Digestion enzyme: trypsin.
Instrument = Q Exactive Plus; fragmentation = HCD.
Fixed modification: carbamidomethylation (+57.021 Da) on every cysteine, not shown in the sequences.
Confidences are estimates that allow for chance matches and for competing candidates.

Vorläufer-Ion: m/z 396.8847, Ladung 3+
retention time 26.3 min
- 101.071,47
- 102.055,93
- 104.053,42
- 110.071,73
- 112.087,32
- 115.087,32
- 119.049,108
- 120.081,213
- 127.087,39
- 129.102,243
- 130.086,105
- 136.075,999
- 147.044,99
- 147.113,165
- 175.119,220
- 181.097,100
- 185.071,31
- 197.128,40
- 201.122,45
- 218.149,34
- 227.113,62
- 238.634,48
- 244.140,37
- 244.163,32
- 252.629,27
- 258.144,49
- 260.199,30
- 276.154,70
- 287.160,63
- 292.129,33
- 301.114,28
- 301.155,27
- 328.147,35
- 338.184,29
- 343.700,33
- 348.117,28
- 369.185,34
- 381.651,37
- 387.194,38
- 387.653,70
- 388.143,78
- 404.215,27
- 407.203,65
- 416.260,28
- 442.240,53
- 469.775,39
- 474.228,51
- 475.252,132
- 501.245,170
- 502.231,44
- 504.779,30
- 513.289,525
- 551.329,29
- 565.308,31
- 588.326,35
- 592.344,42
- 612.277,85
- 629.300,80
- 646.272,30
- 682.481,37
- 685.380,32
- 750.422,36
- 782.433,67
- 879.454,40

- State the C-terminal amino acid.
  K (lysine).

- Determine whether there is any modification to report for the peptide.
  No reportable modification.

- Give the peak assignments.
  m/z 147.113: y1 +K
m/z 276.154: y2 +E
m/z 404.215: y3 +Q
m/z 475.252: y4 +A
m/z 588.326: y5 +L
m/z 685.380: y6 +P
m/z 782.433: y7 +P
m/z 469.775: y8++ +R
m/z 513.289: y9++ +S
m/z 407.203: b3 +YSR
m/z 252.629: b4++ +P
m/z 301.155: b5++ +P
m/z 129.102: y1-H2O
m/z 130.086: y1-NH3
m/z 258.144: y2-H2O
m/z 387.194: y3-NH3
m/z 504.779: y9-NH3++
m/z 244.140: internal-SR
m/z 101.071: imm Q
m/z 102.055: imm E
m/z 112.087: imm R-NH3
m/z 136.075: imm Y

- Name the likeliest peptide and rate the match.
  {"YSRPPLAQEK": "99%"}

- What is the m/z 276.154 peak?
  m/z 276.154 is y2: the last 2 residues (EK), charge 1+.

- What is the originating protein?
  Uncharacterized protein (AXG93_2543s1150, A0A176VP09), residues 100 to 109.

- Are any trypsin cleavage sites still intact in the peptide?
  No site was missed.

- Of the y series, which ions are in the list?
  y1, y2, y3, y4, y5, y6, y7, y8 and y9.